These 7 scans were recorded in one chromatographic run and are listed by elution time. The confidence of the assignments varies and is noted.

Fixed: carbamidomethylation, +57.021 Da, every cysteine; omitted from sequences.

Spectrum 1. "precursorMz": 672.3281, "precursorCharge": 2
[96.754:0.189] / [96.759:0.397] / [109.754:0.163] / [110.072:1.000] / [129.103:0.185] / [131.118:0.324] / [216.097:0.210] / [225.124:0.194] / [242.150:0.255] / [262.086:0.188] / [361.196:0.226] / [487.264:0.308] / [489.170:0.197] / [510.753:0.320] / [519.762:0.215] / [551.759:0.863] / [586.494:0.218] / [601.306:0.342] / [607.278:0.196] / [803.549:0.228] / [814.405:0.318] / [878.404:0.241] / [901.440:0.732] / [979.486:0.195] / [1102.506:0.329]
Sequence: SQGQQNVNPSQR selected as M+1
Probability: 0.85
Formula: C52H87N21O21; Monoisotopic mass: 1341.6385 Da; Bonds covered: 4 of 11; Order taken from the database: S1-Q2, G3-Q5, N6-V7, P9-R12
Matched peaks: 601.31 [y5], 814.41 [y7], 487.26 [y4], 216.10 [b2]

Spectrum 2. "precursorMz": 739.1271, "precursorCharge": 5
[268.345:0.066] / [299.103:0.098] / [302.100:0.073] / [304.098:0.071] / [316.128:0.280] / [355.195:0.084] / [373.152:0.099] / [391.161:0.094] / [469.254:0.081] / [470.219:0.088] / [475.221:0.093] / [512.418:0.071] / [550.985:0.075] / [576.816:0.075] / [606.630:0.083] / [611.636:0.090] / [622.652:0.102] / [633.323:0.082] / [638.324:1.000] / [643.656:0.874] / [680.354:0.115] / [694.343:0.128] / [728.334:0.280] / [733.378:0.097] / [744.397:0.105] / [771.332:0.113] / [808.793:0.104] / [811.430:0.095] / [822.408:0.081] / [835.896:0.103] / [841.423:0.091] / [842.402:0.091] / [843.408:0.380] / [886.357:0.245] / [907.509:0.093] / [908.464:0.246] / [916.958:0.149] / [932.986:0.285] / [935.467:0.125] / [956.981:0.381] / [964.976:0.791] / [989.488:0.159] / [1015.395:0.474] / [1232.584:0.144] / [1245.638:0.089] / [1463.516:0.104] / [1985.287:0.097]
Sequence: KPEDWDDEM[+15.9949]DGEWEPPMIDNPEFKGEWKPK selected as M+1
Probability: 0.85
Formula: C165H232N38O55S2; Monoisotopic mass: 3689.5967 Da; Bonds covered: 11 of 29; Order taken from the database: K1-E3, W5-D6, M9-E12, W13-E14, P16-D19, P21-K24, G25-K30
Matched peaks: 638.32 [y16^3], 1015.40 [b8], 956.98 [y16^2], 908.46 [y15^2], 886.36 [b7], 680.35 [y11^2], 771.33 [b6], 744.40 [y6], 1463.52 [b12], 1245.64 [y10], 470.22 [b4], 355.20 [b3]

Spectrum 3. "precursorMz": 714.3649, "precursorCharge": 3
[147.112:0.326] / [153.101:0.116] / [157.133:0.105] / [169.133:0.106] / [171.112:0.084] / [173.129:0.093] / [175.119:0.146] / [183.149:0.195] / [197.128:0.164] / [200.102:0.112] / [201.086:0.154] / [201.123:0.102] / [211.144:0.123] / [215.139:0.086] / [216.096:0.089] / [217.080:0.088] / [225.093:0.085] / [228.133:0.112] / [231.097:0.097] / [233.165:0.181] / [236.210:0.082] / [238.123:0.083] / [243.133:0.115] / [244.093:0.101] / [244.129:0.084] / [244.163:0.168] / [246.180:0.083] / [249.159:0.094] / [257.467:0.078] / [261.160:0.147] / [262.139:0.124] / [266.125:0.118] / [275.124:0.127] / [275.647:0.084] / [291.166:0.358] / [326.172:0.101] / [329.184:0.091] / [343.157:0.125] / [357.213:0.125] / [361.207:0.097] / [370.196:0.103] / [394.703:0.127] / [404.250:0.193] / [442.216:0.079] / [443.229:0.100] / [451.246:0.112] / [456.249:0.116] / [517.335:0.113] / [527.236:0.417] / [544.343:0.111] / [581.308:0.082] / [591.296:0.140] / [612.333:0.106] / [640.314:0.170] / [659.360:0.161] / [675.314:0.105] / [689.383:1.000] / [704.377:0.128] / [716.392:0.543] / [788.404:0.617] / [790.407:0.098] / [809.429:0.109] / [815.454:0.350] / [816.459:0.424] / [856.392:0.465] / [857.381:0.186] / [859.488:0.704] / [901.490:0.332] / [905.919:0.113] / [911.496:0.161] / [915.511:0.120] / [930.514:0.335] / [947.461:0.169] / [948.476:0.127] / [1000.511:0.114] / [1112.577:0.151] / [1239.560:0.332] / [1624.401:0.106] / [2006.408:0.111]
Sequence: HHISIAEIYENELTEVDK selected as M+1
Probability: 0.90
Formula: C94H146N24O33; Monoisotopic mass: 2139.0484 Da; Bonds covered: 11 of 17; Order taken from the database: I3-S4, I5-A6, Y9-E10, N11-E12, T14-E15
Matched peaks: 788.40 [b7], 901.49 [b8], 1239.56 [y10], 147.11 [y1], 947.46 [y8], 659.36 [b6], 591.30 [y5], 704.38 [y6], 275.12 [b2], 394.70 [b7^2], 262.14 [y2], 451.25 [b8^2], 370.20 [b3-18], 361.21 [y3], 244.13 [y2-18], 238.12 [b4^2]

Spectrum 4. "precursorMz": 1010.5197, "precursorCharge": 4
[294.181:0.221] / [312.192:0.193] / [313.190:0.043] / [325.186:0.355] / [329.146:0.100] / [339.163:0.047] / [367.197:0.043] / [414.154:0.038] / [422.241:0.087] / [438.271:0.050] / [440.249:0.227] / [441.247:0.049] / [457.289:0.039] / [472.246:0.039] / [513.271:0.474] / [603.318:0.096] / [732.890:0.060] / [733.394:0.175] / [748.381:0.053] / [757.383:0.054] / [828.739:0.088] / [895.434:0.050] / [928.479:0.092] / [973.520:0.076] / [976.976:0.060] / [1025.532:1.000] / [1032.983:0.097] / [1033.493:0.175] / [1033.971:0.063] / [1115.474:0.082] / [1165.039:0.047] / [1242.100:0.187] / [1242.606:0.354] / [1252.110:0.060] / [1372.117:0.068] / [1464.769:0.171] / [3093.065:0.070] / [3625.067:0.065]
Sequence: AQEPAFLGLAFRGEDGEFEPLNIAPLTQPPDLPEVMK selected as M+2
Probability: 0.50
Lower-ranked matches: AQEPAFLGLAFRGEDGEFEPLN[+0.9840]IAPLTQPPDLPEVMK selected as M+1, 0.05
Matched peaks (top candidate): 1025.53 [y9], 513.27 [y9^2], 325.19 [internal PLN], 1242.61 [b23-18^2], 440.25 [internal PLTQ], 294.18 [internal PLT-18], 312.19 [internal PLT], 733.39 [y13^2 13C], 1033.49 [b19^2 13C], 1464.77 [y13], 329.15 [b3], 1032.98 [b19^2], 603.32 [y5], 928.48 [y8], 732.89 [y13^2], 757.38 [b7], 438.27 [internal PLNI]

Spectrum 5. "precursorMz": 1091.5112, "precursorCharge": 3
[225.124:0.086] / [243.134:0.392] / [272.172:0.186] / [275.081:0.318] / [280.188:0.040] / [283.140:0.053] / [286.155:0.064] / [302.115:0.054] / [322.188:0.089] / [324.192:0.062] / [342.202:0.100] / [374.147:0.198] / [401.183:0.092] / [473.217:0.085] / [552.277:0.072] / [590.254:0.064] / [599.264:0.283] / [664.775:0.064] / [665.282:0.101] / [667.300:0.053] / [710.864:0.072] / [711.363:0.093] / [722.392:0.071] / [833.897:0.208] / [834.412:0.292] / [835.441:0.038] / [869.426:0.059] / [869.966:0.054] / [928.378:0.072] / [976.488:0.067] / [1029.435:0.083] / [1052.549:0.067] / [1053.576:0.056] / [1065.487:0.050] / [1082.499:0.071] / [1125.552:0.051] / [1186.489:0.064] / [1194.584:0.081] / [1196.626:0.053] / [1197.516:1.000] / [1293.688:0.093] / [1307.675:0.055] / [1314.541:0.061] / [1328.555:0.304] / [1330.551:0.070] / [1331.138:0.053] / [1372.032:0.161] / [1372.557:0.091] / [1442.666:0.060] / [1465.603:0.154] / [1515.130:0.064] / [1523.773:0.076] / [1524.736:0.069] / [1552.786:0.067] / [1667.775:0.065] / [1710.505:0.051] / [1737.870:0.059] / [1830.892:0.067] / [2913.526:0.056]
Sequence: NCVVLNEIHIDIMDYIMPATCTDTEFR selected as M+2
Probability: 0.90
Formula: C140H220N36O46S4; Monoisotopic mass: 3269.4865 Da; Bonds covered: 12 of 26; Order taken from the database: N1-C2, L5-I12, M13-D14, Y15-I16, P18-A19, C21-T22, T24-E25, F26-R27
Matched peaks: 1197.52 [y10], 243.13 [internal EI], 275.08 [b2], 1328.56 [y11], 599.26 [y10^2], 833.90 [b14^2], 374.15 [b3], 665.28 [y11^2 13C], 342.20 [internal IDI], 711.36 [b12^2 13C], 401.18 [internal MPAT], 322.19 [y2], 225.12 [internal EI-18], 473.22 [b4], 1029.44 [y8], 928.38 [y7], 710.86 [b12^2], 552.28 [y4], 590.25 [y10-18^2], 664.78 [y11^2], 667.30 [y5]

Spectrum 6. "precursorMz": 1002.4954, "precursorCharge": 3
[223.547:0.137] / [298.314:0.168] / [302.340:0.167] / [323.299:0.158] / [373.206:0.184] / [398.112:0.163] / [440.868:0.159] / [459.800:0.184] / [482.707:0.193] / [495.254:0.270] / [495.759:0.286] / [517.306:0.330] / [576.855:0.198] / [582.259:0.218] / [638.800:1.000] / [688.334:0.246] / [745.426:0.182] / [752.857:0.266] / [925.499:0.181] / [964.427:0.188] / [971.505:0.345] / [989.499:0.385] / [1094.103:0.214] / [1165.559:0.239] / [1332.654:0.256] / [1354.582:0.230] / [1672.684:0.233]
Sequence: RFGDPDEFAQLVEAVVENPM[+15.9949]LN[+0.9840]GSVVR
Probability: 0.90
Formula: C131H205N35O44S; Monoisotopic mass: 3004.4600 Da; Precursor error: +1.4 ppm; Bonds covered: 8 of 26; Order taken from the database: R1-F8, A9-Q10, A14-N18, P19-M20, L21-N22, G23-R27
Matched peaks: 638.80 [b11^2], 989.50 [y9], 971.51 [y9-18], 517.31 [y5], 495.76 [y9^2 13C], 495.25 [y9^2], 752.86 [b13^2], 688.33 [b12^2], 582.26 [b10^2], 482.71 [b8^2], 964.43 [b8], 745.43 [y7]

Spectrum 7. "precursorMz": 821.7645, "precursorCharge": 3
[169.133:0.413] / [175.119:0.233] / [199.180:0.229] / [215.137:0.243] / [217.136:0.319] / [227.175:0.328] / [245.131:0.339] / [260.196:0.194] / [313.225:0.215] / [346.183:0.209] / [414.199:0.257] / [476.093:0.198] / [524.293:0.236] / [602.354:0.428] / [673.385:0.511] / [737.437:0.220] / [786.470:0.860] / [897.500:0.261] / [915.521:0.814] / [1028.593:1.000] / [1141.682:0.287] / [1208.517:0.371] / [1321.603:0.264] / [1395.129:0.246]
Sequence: IMTSASGQTSDEIILELADNILK selected as M+1
Probability: 0.90
Formula: C105H180N26O39S; Monoisotopic mass: 2461.2622 Da; Bonds covered: 10 of 22; Order taken from the database: I1-M2, S4-E12, D19-I21, L22-K23
Matched peaks: 1028.59 [y9], 786.47 [y7], 915.52 [y8], 673.39 [y6], 602.35 [y5], 1208.52 [b12], 245.13 [b2], 227.18 [internal II], 217.14 [a2], 1141.68 [y10], 1321.60 [b13], 897.50 [y8-18], 414.20 [internal LADN], 199.18 [internal II-28], 346.18 [b3], 260.20 [y2]

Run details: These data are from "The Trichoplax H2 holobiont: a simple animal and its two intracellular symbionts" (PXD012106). Species sampled: Trichoplax sp. H2. Metaproteomics of whole Trichoplax H2 animals hosting two intracellular bacterial symbionts. Pooled samples of 10 or 30 individuals were analysed to characterise symbiont physiology. No experimental contrast between conditions is designed. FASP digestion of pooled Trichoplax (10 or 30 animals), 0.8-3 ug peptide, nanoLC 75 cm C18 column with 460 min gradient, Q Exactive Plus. Sample details: material: whole animals. Protein cleavage by trypsin. For these spectra the fragmentation method was HCD.